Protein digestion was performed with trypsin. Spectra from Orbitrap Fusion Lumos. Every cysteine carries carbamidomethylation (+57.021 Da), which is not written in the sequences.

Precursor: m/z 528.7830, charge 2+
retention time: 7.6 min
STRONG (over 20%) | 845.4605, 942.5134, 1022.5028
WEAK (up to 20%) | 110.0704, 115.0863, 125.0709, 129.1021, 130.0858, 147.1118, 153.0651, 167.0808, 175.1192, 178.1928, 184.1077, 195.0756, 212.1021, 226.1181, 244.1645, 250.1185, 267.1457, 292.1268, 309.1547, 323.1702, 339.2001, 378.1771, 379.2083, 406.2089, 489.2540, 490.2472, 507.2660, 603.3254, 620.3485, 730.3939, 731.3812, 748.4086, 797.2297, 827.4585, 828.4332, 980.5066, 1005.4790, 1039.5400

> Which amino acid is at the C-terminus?
Arginine (R)

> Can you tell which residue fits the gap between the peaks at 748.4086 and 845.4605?
Gap: 97.0519 | Match: proline (P) | Residue mass: 97.0528

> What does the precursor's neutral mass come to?
1055.551 Da, which is the difference m/z − 1.00728 multiplied by 2.

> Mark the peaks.
y1 +R (175.12); y3 +GF (379.21); y4 +Q (507.27); y5 +L (620.35); y6 +Q (748.41); y7 +P (845.46); y8 +P (942.51); b2 +NP (212.10); b3 +P (309.15); y4-18 (489.25); y5-17 (603.33); y6-17 (731.38); y7-17 (828.43); b2-17 (195.08); b3-17 (292.13); a2 (184.11); int. PQ (226.12); int. PPQ (323.17); int. PQL (339.20)

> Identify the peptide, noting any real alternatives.
- NPPQLQGFR 0.99

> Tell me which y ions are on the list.
y1, y3, y4, y5, y6, y7 and y8.

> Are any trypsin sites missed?
The peptide contains none.

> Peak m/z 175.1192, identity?
The signal at m/z 175.1192 is annotated y1: the last residue (R), charge 1+.